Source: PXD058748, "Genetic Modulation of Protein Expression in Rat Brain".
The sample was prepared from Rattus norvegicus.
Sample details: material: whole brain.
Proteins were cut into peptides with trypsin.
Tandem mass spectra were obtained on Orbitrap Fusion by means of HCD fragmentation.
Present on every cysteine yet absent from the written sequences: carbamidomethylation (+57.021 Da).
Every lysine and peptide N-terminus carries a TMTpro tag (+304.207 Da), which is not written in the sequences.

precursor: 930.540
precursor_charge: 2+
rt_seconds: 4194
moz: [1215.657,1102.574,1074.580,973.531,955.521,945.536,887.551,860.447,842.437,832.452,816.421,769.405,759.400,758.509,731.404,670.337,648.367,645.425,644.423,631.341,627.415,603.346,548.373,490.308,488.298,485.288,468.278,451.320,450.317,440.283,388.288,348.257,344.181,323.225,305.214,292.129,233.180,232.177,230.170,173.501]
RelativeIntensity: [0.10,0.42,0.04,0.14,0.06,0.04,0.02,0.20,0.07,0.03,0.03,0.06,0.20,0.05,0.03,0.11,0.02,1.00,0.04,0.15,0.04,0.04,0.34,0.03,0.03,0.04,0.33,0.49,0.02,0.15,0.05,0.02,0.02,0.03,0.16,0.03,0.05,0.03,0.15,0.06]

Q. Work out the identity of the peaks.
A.
- 451.320: y1
- 548.373: y2
- 645.425: y3
- 758.509: y4
- 887.551: y5
- 468.278: b1
- 631.341: b2
- 759.400: b3
- 860.447: b4
- 973.531: b5
- 1102.574: b6
- 1215.657: b7
- 627.415: y3-H2O
- 842.437: b4-H2O
- 955.521: b5-H2O
- 440.283: a1
- 603.346: a2
- 731.404: a3
- 832.452: a4
- 945.536: a5
- 1074.580: a6
- 292.129: YQ internal
- 344.181: TIE internal
- 305.214: whole tag

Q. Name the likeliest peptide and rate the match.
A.
#1 YYQTIEIPPK (secure, 99%)

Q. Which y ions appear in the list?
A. y1, y2, y3, y4 and y5.

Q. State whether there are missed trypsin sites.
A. No, none.

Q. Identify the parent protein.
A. Complement C3 (C3, P01026), residues 882 to 891.